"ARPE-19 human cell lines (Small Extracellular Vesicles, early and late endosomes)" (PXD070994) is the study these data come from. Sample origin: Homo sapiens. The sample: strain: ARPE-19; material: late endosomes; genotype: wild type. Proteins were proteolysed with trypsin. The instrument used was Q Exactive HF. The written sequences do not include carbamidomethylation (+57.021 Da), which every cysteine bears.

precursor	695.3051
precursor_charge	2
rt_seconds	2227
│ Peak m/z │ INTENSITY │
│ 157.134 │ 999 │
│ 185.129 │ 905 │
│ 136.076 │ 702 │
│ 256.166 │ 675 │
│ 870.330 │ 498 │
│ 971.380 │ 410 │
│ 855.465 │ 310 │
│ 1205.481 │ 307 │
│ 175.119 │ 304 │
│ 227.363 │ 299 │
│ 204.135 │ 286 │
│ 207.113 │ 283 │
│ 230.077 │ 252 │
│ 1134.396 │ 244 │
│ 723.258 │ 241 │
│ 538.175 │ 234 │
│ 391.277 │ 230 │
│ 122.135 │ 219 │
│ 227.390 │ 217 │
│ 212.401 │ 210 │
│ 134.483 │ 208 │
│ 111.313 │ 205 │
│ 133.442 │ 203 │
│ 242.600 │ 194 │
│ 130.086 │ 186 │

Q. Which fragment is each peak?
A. [(130.086, "y(1)-17"), (136.076, "imm. Y"), (157.134, "a(2)"), (185.129, "b(2)"), (204.135, "y(2)"), (256.166, "b(3)"), (723.258, "y(6)"), (870.330, "y(7)"), (971.380, "y(8)"), (1205.481, "y(10)")]

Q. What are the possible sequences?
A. LAAYTFDCDEGK [0.99]

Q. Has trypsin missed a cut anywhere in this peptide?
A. None were missed.